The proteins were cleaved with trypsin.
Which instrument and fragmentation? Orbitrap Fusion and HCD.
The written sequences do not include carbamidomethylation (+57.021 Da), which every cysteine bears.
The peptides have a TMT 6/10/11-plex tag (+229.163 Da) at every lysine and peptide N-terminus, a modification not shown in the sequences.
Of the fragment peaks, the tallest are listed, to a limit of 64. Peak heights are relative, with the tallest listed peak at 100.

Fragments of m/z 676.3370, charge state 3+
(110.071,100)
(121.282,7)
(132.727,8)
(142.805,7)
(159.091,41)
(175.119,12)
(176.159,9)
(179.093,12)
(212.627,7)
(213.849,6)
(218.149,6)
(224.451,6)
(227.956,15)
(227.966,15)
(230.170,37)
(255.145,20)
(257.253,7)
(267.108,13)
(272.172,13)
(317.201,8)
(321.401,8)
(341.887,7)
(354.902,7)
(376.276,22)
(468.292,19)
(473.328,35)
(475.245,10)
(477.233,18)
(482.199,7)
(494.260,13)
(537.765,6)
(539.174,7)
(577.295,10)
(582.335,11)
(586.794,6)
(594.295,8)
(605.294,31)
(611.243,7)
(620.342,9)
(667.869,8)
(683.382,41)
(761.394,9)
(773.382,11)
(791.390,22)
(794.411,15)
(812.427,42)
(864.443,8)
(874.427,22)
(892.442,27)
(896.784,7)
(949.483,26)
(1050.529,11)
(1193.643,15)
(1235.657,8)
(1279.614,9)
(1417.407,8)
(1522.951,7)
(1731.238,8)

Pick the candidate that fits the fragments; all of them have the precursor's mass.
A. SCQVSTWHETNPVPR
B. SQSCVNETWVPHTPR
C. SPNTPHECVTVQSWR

A; SCQVSTWHETNPVPR.

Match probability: 0.99
Peak identities: imm(H) 110.07, imm(W) 159.09, y1 175.12, whole tag 230.17, y2-NH3 255.15, int HE 267.11, y2 272.17, b1 317.20, y4 468.29, y8²⁺ 475.25, b2 477.23, int HETN 482.20, a3 577.30, y5 582.34, b3 605.29, y6 683.38, b5-H2O 773.38, b5 791.39, y7-H2O 794.41, y7 812.43, a6 864.44, b6-H2O 874.43, b6 892.44, y8 949.48